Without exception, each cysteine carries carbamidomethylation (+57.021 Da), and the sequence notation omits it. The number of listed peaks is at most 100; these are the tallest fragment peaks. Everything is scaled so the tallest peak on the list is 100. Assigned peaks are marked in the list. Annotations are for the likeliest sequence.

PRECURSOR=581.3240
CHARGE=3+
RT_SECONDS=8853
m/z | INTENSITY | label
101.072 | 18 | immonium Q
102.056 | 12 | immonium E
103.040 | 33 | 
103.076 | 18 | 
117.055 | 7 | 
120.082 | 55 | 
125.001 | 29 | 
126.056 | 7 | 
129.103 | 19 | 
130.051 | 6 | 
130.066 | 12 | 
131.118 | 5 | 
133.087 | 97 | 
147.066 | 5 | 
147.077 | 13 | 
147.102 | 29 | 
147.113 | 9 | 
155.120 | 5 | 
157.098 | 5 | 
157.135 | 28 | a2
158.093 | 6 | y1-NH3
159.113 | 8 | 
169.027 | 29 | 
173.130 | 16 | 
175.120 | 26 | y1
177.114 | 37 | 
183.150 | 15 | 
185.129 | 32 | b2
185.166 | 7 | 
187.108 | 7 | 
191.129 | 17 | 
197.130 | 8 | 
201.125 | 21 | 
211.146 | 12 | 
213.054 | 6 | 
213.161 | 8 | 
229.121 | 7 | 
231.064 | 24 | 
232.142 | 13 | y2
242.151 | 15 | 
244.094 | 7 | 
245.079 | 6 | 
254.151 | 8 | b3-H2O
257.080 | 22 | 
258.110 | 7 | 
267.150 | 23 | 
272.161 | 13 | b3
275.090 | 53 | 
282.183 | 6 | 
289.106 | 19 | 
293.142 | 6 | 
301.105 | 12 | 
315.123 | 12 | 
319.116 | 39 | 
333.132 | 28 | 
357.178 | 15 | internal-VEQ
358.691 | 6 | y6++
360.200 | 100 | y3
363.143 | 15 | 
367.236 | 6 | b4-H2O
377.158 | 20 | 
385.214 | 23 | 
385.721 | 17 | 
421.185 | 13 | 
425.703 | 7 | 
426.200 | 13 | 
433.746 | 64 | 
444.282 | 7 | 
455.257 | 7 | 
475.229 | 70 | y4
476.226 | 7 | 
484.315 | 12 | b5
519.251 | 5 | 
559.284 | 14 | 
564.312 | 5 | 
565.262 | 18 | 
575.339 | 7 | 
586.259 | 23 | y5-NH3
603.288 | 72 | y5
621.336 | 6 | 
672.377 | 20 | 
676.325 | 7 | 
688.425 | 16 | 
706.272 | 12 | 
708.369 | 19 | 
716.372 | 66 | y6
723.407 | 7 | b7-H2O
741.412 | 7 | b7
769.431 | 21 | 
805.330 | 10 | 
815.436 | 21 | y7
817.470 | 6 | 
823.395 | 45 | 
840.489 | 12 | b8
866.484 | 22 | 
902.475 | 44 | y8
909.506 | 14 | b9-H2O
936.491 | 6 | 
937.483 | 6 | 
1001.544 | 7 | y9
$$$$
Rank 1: LASIVEQVSVLQN[Deamidated]QGR [95%]
Modifications: deamidation on N13; Molecular formula: C74H128N22O26; Backbone bonds with an ion: 12 of 15; Protein: Delta-1-pyrroline-5-carboxylate synthase (ALDH18A1, P54886); Position in protein: 95-110; Taxon: Homo sapiens; Neutral mass: 1740.950 Da

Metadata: The biological source of the sample is Homo sapiens. Conditions of this sample: method: Q Exactive, LC-MS/MS. The proteins underwent trypsin digestion. The fragmentation method was HCD.